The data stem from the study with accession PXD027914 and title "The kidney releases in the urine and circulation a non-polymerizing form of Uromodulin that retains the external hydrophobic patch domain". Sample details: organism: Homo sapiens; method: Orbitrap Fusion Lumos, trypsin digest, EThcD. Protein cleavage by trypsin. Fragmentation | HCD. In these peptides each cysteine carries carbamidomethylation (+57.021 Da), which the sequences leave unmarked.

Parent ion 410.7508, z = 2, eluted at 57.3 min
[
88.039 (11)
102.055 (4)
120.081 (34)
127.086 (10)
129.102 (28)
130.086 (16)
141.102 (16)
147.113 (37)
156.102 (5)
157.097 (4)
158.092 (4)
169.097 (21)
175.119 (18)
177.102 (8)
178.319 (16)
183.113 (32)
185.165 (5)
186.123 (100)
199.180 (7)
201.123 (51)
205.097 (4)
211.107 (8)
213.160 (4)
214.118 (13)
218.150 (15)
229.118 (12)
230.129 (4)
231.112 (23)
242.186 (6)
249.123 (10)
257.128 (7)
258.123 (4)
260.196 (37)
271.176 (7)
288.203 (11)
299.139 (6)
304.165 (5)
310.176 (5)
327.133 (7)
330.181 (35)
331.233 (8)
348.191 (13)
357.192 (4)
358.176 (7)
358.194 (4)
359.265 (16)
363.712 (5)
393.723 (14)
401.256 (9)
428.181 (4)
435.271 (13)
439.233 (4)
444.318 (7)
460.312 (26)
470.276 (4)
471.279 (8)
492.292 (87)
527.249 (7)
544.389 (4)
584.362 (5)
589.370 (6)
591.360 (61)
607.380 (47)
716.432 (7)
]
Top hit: NVFTVLK
Confidence in the match: 0.99
Precursor error: +2.0 ppm
Bond coverage: 5 of 6
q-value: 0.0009
Termini: one end was not made by the enzyme
Order not shown by the fragments: N1-V2
Marked peaks:
[
88.039 (11) unassigned
102.055 (4) unassigned
120.081 (34) Imm-F
127.086 (10) unassigned
129.102 (28) y1-H2O
130.086 (16) y1-NH3
141.102 (16) unassigned
147.113 (37) y1
156.102 (5) unassigned
157.097 (4) unassigned
158.092 (4) unassigned
169.097 (21) unassigned
175.119 (18) unassigned
177.102 (8) unassigned
178.319 (16) unassigned
183.113 (32) unassigned
185.165 (5) unassigned
186.123 (100) a2
199.180 (7) unassigned
201.123 (51) unassigned
205.097 (4) unassigned
211.107 (8) unassigned
213.160 (4) unassigned
214.118 (13) b2
218.150 (15) unassigned
229.118 (12) unassigned
230.129 (4) unassigned
231.112 (23) unassigned
242.186 (6) y2-H2O
249.123 (10) unassigned
257.128 (7) unassigned
258.123 (4) unassigned
260.196 (37) y2
271.176 (7) unassigned
288.203 (11) unassigned
299.139 (6) unassigned
304.165 (5) unassigned
310.176 (5) unassigned
327.133 (7) unassigned
330.181 (35) VFT-H2O internal
331.233 (8) unassigned
348.191 (13) VFT internal
357.192 (4) unassigned
358.176 (7) unassigned
358.194 (4) unassigned
359.265 (16) y3
363.712 (5) unassigned
393.723 (14) unassigned
401.256 (9) unassigned
428.181 (4) unassigned
435.271 (13) unassigned
439.233 (4) unassigned
444.318 (7) unassigned
460.312 (26) y4
470.276 (4) unassigned
471.279 (8) unassigned
492.292 (87) unassigned
527.249 (7) unassigned
544.389 (4) unassigned
584.362 (5) unassigned
589.370 (6) y5-H2O
591.360 (61) unassigned
607.380 (47) y5
716.432 (7) unassigned
]